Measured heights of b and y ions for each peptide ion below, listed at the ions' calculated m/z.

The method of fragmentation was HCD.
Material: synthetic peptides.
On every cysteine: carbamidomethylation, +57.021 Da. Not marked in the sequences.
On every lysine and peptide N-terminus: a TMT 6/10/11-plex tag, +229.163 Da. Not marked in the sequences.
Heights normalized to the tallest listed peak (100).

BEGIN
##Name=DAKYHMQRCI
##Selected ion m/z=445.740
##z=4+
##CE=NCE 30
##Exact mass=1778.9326
132.102, 1 "y1"
292.133, 1 "y2"
345.197, 10 "b1"
354.170, 9 "y5(2+)"
358.543, 18 "b5(3+)"
387.250, 29 "b3(2+)"
402.223, 6 "b6(3+)"
416.234, 1 "b2"
422.699, 9 "y6(2+)"
444.909, 4 "b7(3+)"
448.234, 6 "y3"
468.781, 100 "b4(2+)"
479.255, 12 "y9(3+)"
496.943, 4 "b8(3+)"
537.311, 42 "b5(2+)"
550.287, 2 "b9(3+)"
576.292, 27 "y4"
602.831, 2 "b6(2+)"
707.333, 28 "y5"
844.392, 2 "y6"
END

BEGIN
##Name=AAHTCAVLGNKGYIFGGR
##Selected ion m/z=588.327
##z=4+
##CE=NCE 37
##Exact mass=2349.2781
175.119, 22 "y1"
232.140, 2 "y2"
255.155, 43 "b3(2+)"
289.162, 6 "y3"
301.207, 17 "b1"
305.679, 36 "b4(2+)"
372.244, 58 "b2"
385.203, 2 "y7(2+)"
385.694, 54 "b5(2+)"
421.213, 67 "b6(2+)"
436.230, 14 "y4"
470.747, 16 "b7(2+)"
509.303, 49 "b3"
546.977, 2 "b12(3+)"
549.314, 9 "y5"
563.832, 6 "y8(2+)"
610.351, 10 "b4"
620.854, 12 "y9(2+)"
649.364, 98 "y10(2+)"
705.906, 100 "y11(2+)"
712.378, 6 "y6"
755.441, 42 "y12(2+)"
769.399, 17 "y7"
790.959, 40 "y13(2+)"
791.450, 64 "b11(2+)"
841.419, 7 "b6"
870.974, 20 "y14(2+)"
921.498, 6 "y15(2+)"
940.487, 5 "b7"
1297.721, 4 "y10"
1410.806, 2 "y11"
END

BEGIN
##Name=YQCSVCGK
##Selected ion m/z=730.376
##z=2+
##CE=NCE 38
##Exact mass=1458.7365
376.276, 39 "y1"
393.234, 96 "b1"
433.297, 59 "y2"
521.292, 61 "b2"
593.328, 100 "y3"
681.323, 36 "b3"
692.396, 31 "y4"
768.355, 47 "b4"
779.428, 51 "y5"
867.423, 40 "b5"
939.459, 56 "y6"
1027.454, 27 "b6"
1067.518, 44 "y7"
1084.475, 13 "b7"
END

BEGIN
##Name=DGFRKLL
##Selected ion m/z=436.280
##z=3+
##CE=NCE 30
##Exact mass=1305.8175
132.102, 6 "y1"
245.186, 5 "y2"
345.197, 43 "b1"
353.198, 11 "b4(2+)"
402.219, 10 "b2"
453.310, 2 "y5(2+)"
481.821, 100 "y6(2+)"
549.287, 9 "b3"
602.444, 9 "y3"
END

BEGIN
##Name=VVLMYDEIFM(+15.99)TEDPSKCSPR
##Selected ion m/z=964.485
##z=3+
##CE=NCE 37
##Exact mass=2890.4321
175.119, 3 "y1"
272.172, 3 "y2"
329.239, 20 "b1"
359.204, 2 "y3"
428.307, 17 "b2"
438.750, 1 "y5(2+)"
519.234, 2 "y4"
530.792, 100 "y7(2+)"
541.391, 17 "b3"
588.306, 2 "y8(2+)"
652.827, 5 "y9(2+)"
672.432, 19 "b4"
703.351, 2 "y10(2+)"
835.495, 6 "b5"
950.522, 14 "b6"
963.524, 2 "y6"
1060.577, 21 "y7"
1079.564, 19 "b7"
1175.604, 2 "y8"
1192.649, 7 "b8"
1339.717, 2 "b9"
1405.694, 2 "y10"
END

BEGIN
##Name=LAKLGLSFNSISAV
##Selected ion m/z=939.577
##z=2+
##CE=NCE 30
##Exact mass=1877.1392
118.086, 1 "y1"
189.123, 2 "y2"
276.155, 3 "y3"
343.254, 8 "b1"
414.291, 5 "b2"
571.389, 10 "b7(2+)"
644.923, 12 "b8(2+)"
701.945, 35 "b9(2+)"
745.461, 100 "b10(2+)"
771.549, 9 "b3"
802.003, 76 "b11(2+)"
845.519, 86 "b12(2+)"
881.037, 41 "b13(2+)"
884.633, 7 "b4"
941.655, 3 "b5"
1054.739, 5 "b6"
1141.771, 4 "b7"
1288.839, 2 "b8"
1402.882, 4 "b9"
1464.862, 1 "y12"
1489.914, 2 "b10"
1535.899, 3 "y13"
END

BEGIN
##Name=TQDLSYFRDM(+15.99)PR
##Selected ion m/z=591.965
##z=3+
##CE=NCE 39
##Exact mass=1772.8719
175.119, 33 "y1"
272.172, 22 "y2"
331.218, 13 "b1"
419.207, 9 "y3"
459.276, 16 "b2"
534.234, 3 "y4"
574.303, 100 "b3"
600.795, 5 "y9(2+)"
620.830, 5 "b8(2+)"
678.343, 29 "b9(2+)"
687.387, 12 "b4"
690.335, 4 "y5"
774.419, 16 "b5"
937.483, 4 "b6"
1084.551, 2 "b7"
1200.583, 2 "y9"
END

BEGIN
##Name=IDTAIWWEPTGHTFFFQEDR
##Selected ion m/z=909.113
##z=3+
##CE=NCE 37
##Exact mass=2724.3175
175.119, 24 "y1"
290.146, 10 "y2"
343.254, 27 "b1"
419.188, 4 "y3"
458.281, 16 "b2"
547.247, 5 "y4"
559.329, 15 "b3"
613.783, 4 "y9(2+)"
630.366, 70 "b4"
642.294, 3 "y10(2+)"
692.818, 2 "y11(2+)"
694.315, 7 "y5"
741.344, 10 "y12(2+)"
743.450, 100 "b5"
818.920, 2 "b12(2+)"
841.384, 14 "y6"
929.529, 50 "b6"
988.452, 24 "y7"
1089.500, 27 "y8"
1115.609, 16 "b7"
1226.559, 8 "y9"
1244.651, 16 "b8"
1283.580, 10 "y10"
1384.628, 8 "y11"
1481.681, 34 "y12"
1610.723, 6 "y13"
1796.803, 2 "y14"
END

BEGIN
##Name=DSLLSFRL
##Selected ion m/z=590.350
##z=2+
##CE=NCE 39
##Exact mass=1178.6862
132.102, 6 "y1"
288.203, 5 "y2"
345.197, 52 "b1"
432.229, 38 "b2"
435.271, 11 "y3"
522.303, 14 "y4"
524.803, 59 "b7(2+)"
545.313, 100 "b3"
635.388, 12 "y5"
658.397, 96 "b4"
745.429, 86 "b5"
748.472, 13 "y6"
835.504, 77 "y7"
892.498, 17 "b6"
END

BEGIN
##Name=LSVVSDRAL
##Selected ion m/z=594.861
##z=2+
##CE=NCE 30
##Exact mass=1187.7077
132.102, 6 "y1"
203.139, 13 "y2"
343.254, 45 "b1"
359.240, 96 "y3"
430.286, 18 "b2"
493.795, 100 "b7(2+)"
529.314, 15 "b8(2+)"
529.355, 11 "b3"
628.423, 44 "b4"
660.367, 14 "y6"
715.455, 14 "b5"
759.436, 13 "y7"
830.482, 79 "b6"
846.468, 58 "y8"
END

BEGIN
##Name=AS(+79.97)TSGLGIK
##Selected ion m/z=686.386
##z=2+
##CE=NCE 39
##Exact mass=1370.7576
301.207, 57 "b1"
376.276, 100 "y1"
468.206, 8 "b2"
489.360, 19 "y2"
546.381, 59 "y3"
659.465, 13 "y4"
713.307, 2 "b5"
716.487, 26 "y5"
826.391, 4 "b6"
883.412, 3 "b7"
904.567, 15 "y7"
END

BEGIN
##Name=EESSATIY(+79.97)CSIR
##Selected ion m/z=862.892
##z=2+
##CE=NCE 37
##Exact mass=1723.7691
175.119, 100 "y1"
288.203, 17 "y2"
359.213, 53 "b1"
375.235, 10 "y3"
488.255, 40 "b2"
535.266, 10 "y4"
575.287, 20 "b3"
662.319, 19 "b4"
733.357, 31 "b5"
778.295, 8 "y5"
834.404, 47 "b6"
891.379, 7 "y6"
947.488, 20 "b7"
992.427, 9 "y7"
1063.464, 9 "y8"
1150.496, 6 "y9"
1190.518, 7 "b8"
1237.528, 12 "y10"
1350.549, 4 "b9"
1366.571, 6 "y11"
1550.665, 15 "b11"
END

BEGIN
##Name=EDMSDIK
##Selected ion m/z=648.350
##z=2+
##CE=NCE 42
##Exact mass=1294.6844
359.213, 33 "b1"
376.276, 64 "y1"
474.240, 97 "b2"
489.360, 90 "y2"
604.387, 12 "y3"
605.280, 19 "b3"
691.419, 13 "y4"
692.312, 12 "b4"
807.339, 100 "b5"
822.459, 16 "y5"
920.423, 12 "b6"
937.486, 12 "y6"
END

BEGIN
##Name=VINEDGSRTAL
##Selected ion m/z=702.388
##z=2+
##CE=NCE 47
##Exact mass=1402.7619
132.102, 10 "y1"
203.139, 8 "y2"
304.187, 2 "y3"
329.239, 100 "b1"
360.188, 3 "y7(2+)"
442.323, 34 "b2"
460.288, 4 "y4"
547.320, 2 "y5"
550.799, 2 "b8(2+)"
556.366, 22 "b3"
604.341, 49 "y6"
685.408, 9 "b4"
719.368, 4 "y7"
800.435, 14 "b5"
848.411, 2 "y8"
857.457, 6 "b6"
944.489, 5 "b7"
962.454, 6 "y9"
1075.538, 3 "y10"
END